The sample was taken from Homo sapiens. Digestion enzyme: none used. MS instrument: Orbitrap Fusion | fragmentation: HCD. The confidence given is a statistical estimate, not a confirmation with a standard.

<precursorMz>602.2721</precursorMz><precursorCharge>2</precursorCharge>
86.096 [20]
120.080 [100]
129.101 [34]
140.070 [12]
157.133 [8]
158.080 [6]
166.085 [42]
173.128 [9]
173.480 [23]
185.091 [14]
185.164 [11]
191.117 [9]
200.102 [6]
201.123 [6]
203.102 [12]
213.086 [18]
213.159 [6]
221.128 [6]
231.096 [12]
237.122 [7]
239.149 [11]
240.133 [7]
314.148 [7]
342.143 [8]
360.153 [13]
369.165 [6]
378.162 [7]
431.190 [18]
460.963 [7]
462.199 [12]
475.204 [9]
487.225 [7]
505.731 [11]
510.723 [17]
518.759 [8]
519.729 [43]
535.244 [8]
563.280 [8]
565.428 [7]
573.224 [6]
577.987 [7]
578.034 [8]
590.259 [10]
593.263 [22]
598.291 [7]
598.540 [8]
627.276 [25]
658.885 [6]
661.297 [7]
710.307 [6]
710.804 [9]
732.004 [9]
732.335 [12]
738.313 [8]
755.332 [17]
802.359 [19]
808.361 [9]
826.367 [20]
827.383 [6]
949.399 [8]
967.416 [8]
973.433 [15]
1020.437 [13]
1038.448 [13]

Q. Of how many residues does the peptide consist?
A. It contains 10 residues.

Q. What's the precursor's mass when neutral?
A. Taking the proton mass 1.00728 off the m/z and then multiplying by 2 gives 1202.530 Da.

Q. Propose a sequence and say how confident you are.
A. ETFAQKM(ox)DAF
Estimated confidence: 0.99

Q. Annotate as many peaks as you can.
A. 166.085 y1; 237.122 y2; 627.276 y5; 314.148 y5^2; 755.332 y6; 826.367 y7; 973.433 y8; 487.225 y8^2; 231.096 b2; 378.162 b3; 967.416 b8; 1038.448 b9; 519.729 b9^2; 563.280 y5-64; 738.313 y6-17; 369.165 y6-18^2; 808.361 y7-18; 213.086 b2-18; 360.153 b3-18; 431.190 b4-18; 949.399 b8-18; 475.204 b8-18^2; 1020.437 b9-18; 510.723 b9-18^2; 203.102 a2; 593.263 precursor-18^2; 200.102 AQ internal; 462.199 KM(ox)DA internal; 120.080 Imm-F